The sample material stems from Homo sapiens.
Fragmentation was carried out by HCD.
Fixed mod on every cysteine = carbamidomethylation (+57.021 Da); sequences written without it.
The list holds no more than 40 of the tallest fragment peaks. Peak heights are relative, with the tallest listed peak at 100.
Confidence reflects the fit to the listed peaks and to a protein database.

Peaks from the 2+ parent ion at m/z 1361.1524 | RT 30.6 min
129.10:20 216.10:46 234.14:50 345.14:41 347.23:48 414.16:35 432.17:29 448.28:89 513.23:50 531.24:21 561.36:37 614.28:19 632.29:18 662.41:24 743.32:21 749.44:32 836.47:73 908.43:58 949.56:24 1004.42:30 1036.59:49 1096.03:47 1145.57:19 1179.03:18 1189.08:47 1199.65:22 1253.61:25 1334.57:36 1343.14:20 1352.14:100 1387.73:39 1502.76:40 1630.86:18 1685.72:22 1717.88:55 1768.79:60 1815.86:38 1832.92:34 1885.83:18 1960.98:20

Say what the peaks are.
234.14 = y(2)+ | 347.23 = y(3)+ | 448.28 = y(4)+ | 561.36 = y(5)+ | 662.41 = y(6)+ | 749.44 = y(7)+ | 836.47 = y(8)+ | 949.56 = y(9)+ | 1036.59 = y(10)+ | 1199.65 = y(11)+ | 1387.73 = y(13)+ | 1502.76 = y(14)+ | 1630.86 = y(15)+ | 1717.88 = y(16)+ | 1832.92 = y(17)+ | 1960.98 = y(18)+ | 1096.03 = y(20)++ | 1145.57 = y(21)++ | 1189.08 = y(22)++ | 1253.61 = y(23)++ | 216.10 = b(2)+ | 345.14 = b(3)+ | 432.17 = b(4)+ | 531.24 = b(5)+ | 632.29 = b(6)+ | 1004.42 = b(9)+ | 1334.57 = b(12)+ | 1685.72 = b(15)+ | 1885.83 = b(17)+ | 129.10 = y(1)-H2O+ | 414.16 = b(4)-H2O+ | 513.23 = b(5)-H2O+ | 614.28 = b(6)-H2O+ | 743.32 = b(7)-H2O+ | 1179.03 = b(22)-H2O++ | 1352.14 = parent-H2O++

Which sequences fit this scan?
SQESVTEQDSKDSTYSLSSTLTLSK
ID confidence: near certain, 99%
Also possible: n/a

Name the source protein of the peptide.
Immunoglobulin kappa constant (IGKC, P01834), residues 52 to 76; it is shared, with other genes numbering 1.

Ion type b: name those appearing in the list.
b2, b3, b4, b5, b6, b9, b12, b15 and b17.

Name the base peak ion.
m/z 1352.14 is parent-H2O++: the whole peptide after loss of water.

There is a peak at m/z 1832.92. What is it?
m/z 1832.92 is y(17)+: the last 17 residues (DSKDSTYSLSSTLTLSK), charge 1+.